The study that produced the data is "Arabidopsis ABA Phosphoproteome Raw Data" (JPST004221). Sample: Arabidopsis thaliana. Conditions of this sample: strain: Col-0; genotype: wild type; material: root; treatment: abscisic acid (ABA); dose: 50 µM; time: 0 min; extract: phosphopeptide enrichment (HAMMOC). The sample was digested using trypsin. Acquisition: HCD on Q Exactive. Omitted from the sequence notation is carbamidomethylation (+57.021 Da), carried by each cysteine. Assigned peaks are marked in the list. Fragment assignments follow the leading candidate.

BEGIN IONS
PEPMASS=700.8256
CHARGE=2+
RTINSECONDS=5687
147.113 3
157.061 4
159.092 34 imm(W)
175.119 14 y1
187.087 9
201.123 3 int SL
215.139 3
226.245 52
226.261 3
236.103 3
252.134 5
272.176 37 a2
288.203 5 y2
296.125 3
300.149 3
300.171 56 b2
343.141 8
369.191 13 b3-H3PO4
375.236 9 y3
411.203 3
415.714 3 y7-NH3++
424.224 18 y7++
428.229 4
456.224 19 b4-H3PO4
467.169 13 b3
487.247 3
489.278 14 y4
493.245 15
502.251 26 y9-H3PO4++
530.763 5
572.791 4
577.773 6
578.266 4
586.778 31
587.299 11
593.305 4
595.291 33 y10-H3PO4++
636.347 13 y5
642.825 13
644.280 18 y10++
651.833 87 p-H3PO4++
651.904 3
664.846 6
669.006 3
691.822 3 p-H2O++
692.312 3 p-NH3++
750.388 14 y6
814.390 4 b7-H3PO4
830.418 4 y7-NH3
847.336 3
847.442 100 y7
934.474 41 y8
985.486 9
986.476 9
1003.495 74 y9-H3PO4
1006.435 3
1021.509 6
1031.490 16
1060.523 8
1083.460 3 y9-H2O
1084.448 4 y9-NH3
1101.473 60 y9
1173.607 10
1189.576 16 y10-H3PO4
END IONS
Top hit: IWS[+79.9663]SPNFNSLR 0.99
PTMs: phosphorylation on S3; Formula: C60H90N17O20P; Precursor mass error: +5.8 ppm; Explained intensity: 73%; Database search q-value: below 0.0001